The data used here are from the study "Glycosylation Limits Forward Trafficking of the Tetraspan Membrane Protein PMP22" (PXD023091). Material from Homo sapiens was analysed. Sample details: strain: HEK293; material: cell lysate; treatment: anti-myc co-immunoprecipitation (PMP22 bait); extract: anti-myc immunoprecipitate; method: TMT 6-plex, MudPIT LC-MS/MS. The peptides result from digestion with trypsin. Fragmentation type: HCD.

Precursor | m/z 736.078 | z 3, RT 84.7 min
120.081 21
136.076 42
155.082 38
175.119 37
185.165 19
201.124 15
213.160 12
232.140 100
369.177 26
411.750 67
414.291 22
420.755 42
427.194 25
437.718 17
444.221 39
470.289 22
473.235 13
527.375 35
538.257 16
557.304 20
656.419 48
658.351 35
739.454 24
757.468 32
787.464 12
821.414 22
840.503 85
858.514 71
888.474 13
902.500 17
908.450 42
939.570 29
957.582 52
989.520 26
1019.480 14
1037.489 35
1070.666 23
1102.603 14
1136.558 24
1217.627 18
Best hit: [TMT6plex]-LALETTVLVESYTLPDGR 0.99
Chemical formula: C96[13C]4H165N22[15N]O32
Matched intensity: 71%
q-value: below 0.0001
Residues the ladder does not order: L1-A2, P15-D16
Peak identities: 136.076 = Y immonium, 175.119 = y1, 185.165 = int(VL-CO), 201.124 = int(TV), 213.160 = int(VL), 232.140 = y2, 414.291 = b2, 427.194 = y4-NH3, 444.221 = y4, 527.375 = b3, 557.304 = y5, 656.419 = b4, 658.351 = y6, 739.454 = b5-H2O, 757.468 = b5, 821.414 = y7, 840.503 = b6-H2O, 858.514 = b6, 908.450 = y8, 939.570 = b7-H2O, 957.582 = b7, 1019.480 = y9-H2O, 1037.489 = y9, 1070.666 = b8, 1136.558 = y10